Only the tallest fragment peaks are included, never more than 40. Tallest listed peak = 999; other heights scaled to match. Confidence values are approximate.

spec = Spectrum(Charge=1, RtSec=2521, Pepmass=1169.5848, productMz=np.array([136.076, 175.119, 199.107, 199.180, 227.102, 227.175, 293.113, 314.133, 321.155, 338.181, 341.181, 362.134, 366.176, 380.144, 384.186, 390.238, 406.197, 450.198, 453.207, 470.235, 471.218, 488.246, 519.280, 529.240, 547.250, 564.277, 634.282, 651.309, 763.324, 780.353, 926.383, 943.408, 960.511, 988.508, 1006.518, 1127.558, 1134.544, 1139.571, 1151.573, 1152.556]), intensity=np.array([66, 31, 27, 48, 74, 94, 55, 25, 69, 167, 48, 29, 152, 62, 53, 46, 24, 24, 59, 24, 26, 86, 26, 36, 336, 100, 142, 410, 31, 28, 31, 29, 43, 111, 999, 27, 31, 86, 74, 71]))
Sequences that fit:
1. LLYESPERY - confident
PTMs: none; Chemical formula: C54H80N12O17; Calculated mass: 1168.5764 Da; Error: +0.9 ppm; Backbone bonds with an ion: 6 of 8; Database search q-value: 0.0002; Order not fixed by the main ion series: P6-E7
What each peak is: {"y5": 651.31, "y4-NH3": 547.25, "y2": 338.18, "y5-NH3": 634.28, "b8": 988.51, "y4": 564.28, "b2": 227.18, "p-H2O": 1151.57, "int. PE": 227.10, "p-NH3": 1152.56, "imm. Y": 136.08, "int. YES": 380.14, "int. YE": 293.11, "a2": 199.18, "b3": 390.24, "a8": 960.51, "y7-NH3": 926.38, "y6-NH3": 763.32, "y7": 943.41, "int. YES-H2O": 362.13, "y6": 780.35, "int. PE-CO": 199.11, "b4": 519.28, "int. ESP": 314.13, "int. LYE": 406.20, "int. SPER": 470.24}

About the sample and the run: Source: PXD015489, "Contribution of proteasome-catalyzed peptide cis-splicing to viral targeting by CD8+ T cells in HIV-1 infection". Source species: Homo sapiens. These are peptides measured without any protease digest. Data were collected on Orbitrap Fusion Lumos.